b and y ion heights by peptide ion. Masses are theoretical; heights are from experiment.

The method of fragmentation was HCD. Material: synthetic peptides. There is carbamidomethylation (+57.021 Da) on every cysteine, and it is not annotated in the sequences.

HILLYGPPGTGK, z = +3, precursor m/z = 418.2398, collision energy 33
147.11	38	y1
181.61	21	y4²⁺
204.13	16	y2
230.13	6	y5²⁺
251.15	55	b2
278.66	24	y6²⁺
305.18	13	y3
362.20	23	y4
364.23	62	b3
459.26	100	y5
477.32	48	b4
556.31	30	y6
613.33	21	y7
697.40	13	b6

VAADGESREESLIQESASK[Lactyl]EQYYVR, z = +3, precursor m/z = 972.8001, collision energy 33
171.11	21	b2
175.12	76	y1
242.15	34	b3
274.19	27	y2
357.18	11	b4
437.25	43	y3
566.25	21	b11²⁺
600.31	35	y4
728.37	43	y5
857.42	92	y6
1044.46	30	b10
1057.53	38	y7
1131.49	25	b11
1144.56	100	y8
1215.60	38	y9
1244.58	85	b12
1280.61	16	y21²⁺
1302.63	75	y10
1357.66	61	b13
1373.64	16	y23²⁺
1431.68	47	y11
1485.72	25	b14
1559.73	24	y12

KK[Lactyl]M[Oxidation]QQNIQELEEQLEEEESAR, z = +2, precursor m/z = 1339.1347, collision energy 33
175.12	75	y1
246.16	28	y2
329.22	55	b2
333.19	67	y3
462.23	64	y4
476.25	20	b3
591.27	61	y5
720.32	88	y6
732.37	22	b5
846.41	21	b6
849.36	92	y7
959.50	30	b7
962.44	74	y8
1087.56	14	b8
1090.50	56	y9
1216.60	19	b9
1219.54	96	y10
1348.59	100	y11
1461.67	98	y12
1590.71	79	y13
1718.77	99	y14
1831.86	45	y15
1945.90	41	y16

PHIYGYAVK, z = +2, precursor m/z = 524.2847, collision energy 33
147.11	36	y1
235.12	100	b2
246.18	11	y2
317.22	9	y3
348.20	9	b3
366.18	2	b6²⁺
451.23	12	b8²⁺
475.76	43	y8²⁺
480.28	3	y4
568.29	9	b5
700.37	35	y6
731.35	13	b6
802.39	18	b7
813.45	46	y7
901.46	3	b8
950.51	16	y8

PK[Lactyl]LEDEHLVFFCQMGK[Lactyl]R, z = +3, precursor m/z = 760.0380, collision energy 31
175.12	11	y1
298.18	12	b2
346.18	1	y5²⁺
375.24	1	y2
411.26	4	b3
432.26	8	y3
461.22	100	b7²⁺
517.76	32	b8²⁺
540.30	2	b4
563.30	10	y4
567.30	16	b9²⁺
622.80	1	y9²⁺
640.83	6	b10²⁺
655.33	8	b5
679.34	1	y10²⁺
691.36	8	y5
714.36	2	b11²⁺
784.37	21	b6
921.43	8	b7
1034.52	4	b8
1133.58	2	b9
1244.59	1	y9
1280.65	2	b10
1427.72	1	b11

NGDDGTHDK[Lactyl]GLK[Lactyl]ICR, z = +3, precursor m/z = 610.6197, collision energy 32
172.07	14	b2
175.12	100	y1
287.10	2	b3
448.23	2	y3
560.19	5	b6
748.35	1	b13²⁺
812.28	5	b8
818.46	4	y6
858.40	3	y14²⁺
1012.40	1	b9

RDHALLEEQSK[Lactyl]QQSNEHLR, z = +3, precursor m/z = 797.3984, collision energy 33
175.12	33	y1
205.10	1	b3²⁺
213.13	1	y3²⁺
240.62	7	b4²⁺
272.14	18	b2
288.20	27	y2
297.16	20	b5²⁺
334.68	2	y5²⁺
353.70	14	b6²⁺
378.19	5	y6²⁺
409.19	13	b3
418.22	28	b7²⁺
425.26	40	y3
442.22	2	y7²⁺
480.23	30	b4
482.75	26	b8²⁺
506.25	2	y8²⁺
546.78	20	b9²⁺
554.30	17	y4
590.29	9	b10²⁺
593.32	63	b5
606.31	10	y9²⁺
649.83	12	y10²⁺
668.35	26	y5
690.35	10	b11²⁺
706.40	51	b6
713.86	3	y11²⁺
754.38	13	b12²⁺
755.38	85	y6
778.38	3	y12²⁺
818.41	12	b13²⁺
835.44	52	b7
842.90	2	y13²⁺
861.92	2	b14²⁺
883.44	97	y7
899.44	4	y14²⁺
918.95	2	b15²⁺
964.48	54	b8
983.47	6	b16²⁺
991.50	2	y16²⁺
1011.50	100	y8
1052.00	7	b17²⁺
1060.03	2	y17²⁺
1092.54	35	b9
1108.54	2	b18²⁺
1117.54	1	y18²⁺
1179.58	36	b10
1211.61	33	y9
1298.64	44	y10
1379.69	16	b11
1426.70	8	y11
1507.75	8	b12
1555.75	5	y12
1635.81	1	b13
1684.79	4	y13

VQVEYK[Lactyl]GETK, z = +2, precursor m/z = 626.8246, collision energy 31
147.11	8	y1
228.13	98	b2
248.16	18	y2
317.67	1	y5²⁺
327.20	15	b3
377.20	4	y3
399.21	4	y6²⁺
410.22	1	b6²⁺
434.22	35	y4
438.73	1	b7²⁺
456.25	3	b4
463.73	1	y7²⁺
513.26	1	y8²⁺
577.29	2	y9²⁺
619.31	1	b5
634.34	23	y5
797.40	37	y6
819.42	1	b6
876.45	1	b7
926.45	50	y7
1005.49	1	b8
1025.52	100	y8
1153.57	4	y9

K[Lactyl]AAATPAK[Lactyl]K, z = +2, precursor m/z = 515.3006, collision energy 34
147.11	9	y1
258.14	1	b5²⁺
258.16	1	y4²⁺
272.16	40	b2
343.20	55	b3
344.21	6	y6²⁺
347.23	27	y2
414.23	6	b4
415.24	1	y8²⁺
418.27	7	y3
515.32	93	y4
612.34	6	b6
616.37	28	y5
683.37	3	b7
687.40	30	y6
758.44	100	y7
829.48	43	y8
883.49	1	b8